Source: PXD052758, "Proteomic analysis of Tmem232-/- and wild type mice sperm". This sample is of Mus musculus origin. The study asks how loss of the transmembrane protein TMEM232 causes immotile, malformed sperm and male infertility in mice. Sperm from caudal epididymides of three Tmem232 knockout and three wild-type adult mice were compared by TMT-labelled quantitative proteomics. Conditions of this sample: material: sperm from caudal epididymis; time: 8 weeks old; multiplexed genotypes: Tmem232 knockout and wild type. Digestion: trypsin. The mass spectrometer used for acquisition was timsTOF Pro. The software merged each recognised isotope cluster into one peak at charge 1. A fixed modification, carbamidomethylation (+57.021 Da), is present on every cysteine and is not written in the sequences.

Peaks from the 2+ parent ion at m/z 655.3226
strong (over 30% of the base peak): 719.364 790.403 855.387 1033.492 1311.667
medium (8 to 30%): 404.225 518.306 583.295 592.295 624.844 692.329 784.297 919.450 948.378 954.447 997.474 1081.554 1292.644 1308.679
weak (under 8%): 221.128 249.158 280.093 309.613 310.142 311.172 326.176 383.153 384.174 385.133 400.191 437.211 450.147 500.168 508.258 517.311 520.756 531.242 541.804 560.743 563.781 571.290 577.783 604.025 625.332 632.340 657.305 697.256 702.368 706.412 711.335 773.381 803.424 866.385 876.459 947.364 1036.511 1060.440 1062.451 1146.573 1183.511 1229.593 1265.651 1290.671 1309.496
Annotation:
| m/z | ion |
|---|---|
| 404.225 | y3 +TQR |
| 517.311 | y4 +L |
| 632.340 | y5 +D |
| 719.364 | y6 +S |
| 790.403 | y7 +A |
| 919.450 | y8 +E |
| 1033.492 | y9 +N |
| 1146.573 | y10 +I |
| 773.381 | y7-17 |
| 249.158 | a2 |
Peptide: YINEASDLTQR [confident, 99%]
Mods: none
Elemental formula: C55H88N16O21
Error: -0.3 ppm
Matched intensity: 35%
Cleavages seen: 8 of 10
Neutral mass: 1308.631 Da
Order not fixed by the main ion series: T9-R11